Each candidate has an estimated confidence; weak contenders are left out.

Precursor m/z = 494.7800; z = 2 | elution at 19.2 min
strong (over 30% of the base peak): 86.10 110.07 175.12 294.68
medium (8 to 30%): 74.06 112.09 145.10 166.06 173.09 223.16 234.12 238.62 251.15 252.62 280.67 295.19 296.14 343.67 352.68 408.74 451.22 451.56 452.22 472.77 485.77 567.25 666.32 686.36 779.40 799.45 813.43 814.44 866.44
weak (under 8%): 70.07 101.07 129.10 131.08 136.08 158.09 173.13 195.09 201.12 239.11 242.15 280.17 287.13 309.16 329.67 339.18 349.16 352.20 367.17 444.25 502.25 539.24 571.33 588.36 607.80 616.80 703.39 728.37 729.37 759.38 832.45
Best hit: TALDGSLRR 0.98
Mods: none
Chemical formula: C40H73N15O14
Mass error: -0.7 ppm
Bond coverage: 5 of 8
Observed mass: 987.545 Da
Assigned peaks: 74.06 a1, 86.10 imm(L/I), 112.09 imm(R-NH3), 145.10 a2, 158.09 y1-NH3, 173.09 b2, 173.13 int. SL-CO, 175.12 y1, 201.12 int. SL, 294.68 y5 2+, 352.20 y6 2+, 408.74 y7 2+, 444.25 y8 2+, 485.77 precursor-H2O 2+, 571.33 y5-NH3, 588.36 y5, 686.36 y6-NH3, 703.39 y6, 799.45 y7-NH3, 814.44 b8
Probably co-isolated: IHGATHSLVDYNR, 3+, precursor 494.92. Ions: 251.15 b2, 452.22 y3, 567.25 y4, 666.32 y5, 779.40 y6, 866.44 y7

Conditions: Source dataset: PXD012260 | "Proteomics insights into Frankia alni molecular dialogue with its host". In terms of species, the sample is from Frankia alni ACN14a. Sample conditions: strain: ACN14a. The digesting enzyme was trypsin. The spectra were recorded on Q Exactive.